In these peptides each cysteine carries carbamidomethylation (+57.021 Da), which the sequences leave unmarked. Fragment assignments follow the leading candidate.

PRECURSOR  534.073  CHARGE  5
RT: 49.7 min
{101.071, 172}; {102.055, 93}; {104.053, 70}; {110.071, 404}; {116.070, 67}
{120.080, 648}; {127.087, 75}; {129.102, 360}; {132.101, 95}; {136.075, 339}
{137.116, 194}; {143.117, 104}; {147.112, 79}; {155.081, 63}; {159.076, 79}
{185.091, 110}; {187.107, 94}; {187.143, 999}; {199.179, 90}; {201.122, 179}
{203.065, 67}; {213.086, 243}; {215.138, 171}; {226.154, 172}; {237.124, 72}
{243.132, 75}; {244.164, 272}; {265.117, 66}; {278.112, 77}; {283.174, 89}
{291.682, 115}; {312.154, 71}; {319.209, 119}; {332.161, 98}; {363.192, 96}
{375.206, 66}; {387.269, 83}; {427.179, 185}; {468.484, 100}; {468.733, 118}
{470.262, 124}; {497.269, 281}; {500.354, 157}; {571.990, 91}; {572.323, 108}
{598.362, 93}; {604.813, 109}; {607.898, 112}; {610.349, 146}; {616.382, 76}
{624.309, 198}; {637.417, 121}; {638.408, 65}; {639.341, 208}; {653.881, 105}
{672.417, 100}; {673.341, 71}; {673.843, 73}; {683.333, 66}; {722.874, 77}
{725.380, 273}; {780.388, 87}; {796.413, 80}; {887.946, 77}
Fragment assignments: 104.053 is immonium M; 110.071 is immonium H; 127.087 is a2; 129.102 is y1-H2O; 147.112 is y1; 155.081 is b2; 226.154 is y2-H2O; 244.164 is y2; 283.174 is b3; 312.154 is int(PDV); 363.192 is b7 2+; 375.206 is y3; 427.179 is int(PDVD); 470.262 is y7 2+; 497.269 is b5; 604.813 is y10 2+; 610.349 is b6; 616.382 is y5; 624.309 is y16 3+; 673.341 is y11 2+; 673.843 is y11 2+ 13C; 722.874 is y12 2+; 725.380 is b7; 780.388 is y13 2+; 796.413 is b8
Possible sequences:
  GPKVDIDAPDVDVHGPDWHLKMPK - 70%
  GPKVDIN[Deamidated]APDVDVHGPDWHLKMPK - 20%
More than one peptide fits the precursor and some of the fragments.

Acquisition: The material is from Homo sapiens. Sample details: material: cell lysate; method: SILAC, Q Exactive; silac pair: MCF-10A vs MCF-7. The sample was digested using trypsin. Fragmentation by HCD.